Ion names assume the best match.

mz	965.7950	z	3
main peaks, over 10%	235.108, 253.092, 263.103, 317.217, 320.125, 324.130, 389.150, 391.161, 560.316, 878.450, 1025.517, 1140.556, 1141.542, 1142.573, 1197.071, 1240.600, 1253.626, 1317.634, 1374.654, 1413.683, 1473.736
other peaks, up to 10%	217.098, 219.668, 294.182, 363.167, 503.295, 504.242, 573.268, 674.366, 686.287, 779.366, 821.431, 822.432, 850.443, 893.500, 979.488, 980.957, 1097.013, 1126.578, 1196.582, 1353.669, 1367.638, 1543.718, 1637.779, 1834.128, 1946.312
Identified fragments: {"235.108": "a2", "263.103": "b2", "317.217": "y3", "320.125": "b3", "363.167": "a4", "389.150": "C[Carbamidomethyl]LD internal", "391.161": "b4", "503.295": "y4", "504.242": "b5", "560.316": "y5", "573.268": "b6-H2O", "674.366": "y6", "821.431": "y7", "822.432": "y7 M+1", "878.450": "y8", "1025.517": "y9", "1140.556": "y10", "1141.542": "b11", "1196.582": "y21^2", "1197.071": "b22^2", "1240.600": "b12", "1253.626": "y11", "1353.669": "b13", "1413.683": "y12", "1637.779": "y14-H2O"}
Interpretation: DFGAISIENHGVLEC[Carbamidomethyl]LDFGFNGWGLK, 99%
Error: -2.3 ppm
Explained intensity: 77%
Bonds covered: 17 of 25

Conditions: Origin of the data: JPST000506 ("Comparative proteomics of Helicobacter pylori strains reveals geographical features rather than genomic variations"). The protease used was trypsin.